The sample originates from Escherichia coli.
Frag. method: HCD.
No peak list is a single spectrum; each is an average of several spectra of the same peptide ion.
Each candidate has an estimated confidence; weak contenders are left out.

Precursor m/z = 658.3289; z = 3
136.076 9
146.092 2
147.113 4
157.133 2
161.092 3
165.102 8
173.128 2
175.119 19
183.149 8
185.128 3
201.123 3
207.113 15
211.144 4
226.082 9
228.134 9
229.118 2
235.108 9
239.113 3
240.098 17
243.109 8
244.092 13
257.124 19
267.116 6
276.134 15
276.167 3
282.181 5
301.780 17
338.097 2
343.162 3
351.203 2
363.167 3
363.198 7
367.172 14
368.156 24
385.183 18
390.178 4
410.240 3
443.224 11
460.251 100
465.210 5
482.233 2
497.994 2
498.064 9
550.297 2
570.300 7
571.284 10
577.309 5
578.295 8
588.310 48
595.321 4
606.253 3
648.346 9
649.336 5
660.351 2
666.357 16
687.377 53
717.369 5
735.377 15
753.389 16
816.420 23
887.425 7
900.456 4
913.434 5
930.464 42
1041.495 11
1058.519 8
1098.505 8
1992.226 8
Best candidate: QQQPLASFQN[Deamidated]EIQPSTR [98%]
PTMs: deamidation on N10 | Calculated mass: 1971.9650 Da | Bonds covered: 13 of 16
Peak annotations: 157.133 (int. LA-CO), 175.119 (y1), 183.149 (int. PL-CO), 185.128 (int. LA), 207.113 (int. SF-CO), 211.144 (int. PL), 235.108 (int. SF), 239.113 (b2-H2O), 240.098 (b2-NH3), 244.092 (int. QN[Deamidated]), 257.124 (b2), 276.134 (int. FQ), 276.167 (y2), 282.181 (int. PLA), 351.203 (y6^2), 363.167 (int. SFQ), 363.198 (y3), 367.172 (b3-H2O), 368.156 (b3-NH3), 385.183 (b3), 410.240 (int. QPLA), 443.224 (y4-NH3), 460.251 (y4), 465.210 (b4-NH3), 482.233 (b4), 570.300 (y5-H2O), 571.284 (y5-NH3), 577.309 (b5-H2O), 578.295 (b5-NH3), 588.310 (y5), 595.321 (b5), 648.346 (b6-H2O), 649.336 (b6-NH3), 666.357 (b6), 735.377 (b7-H2O), 753.389 (b7), 900.456 (b8)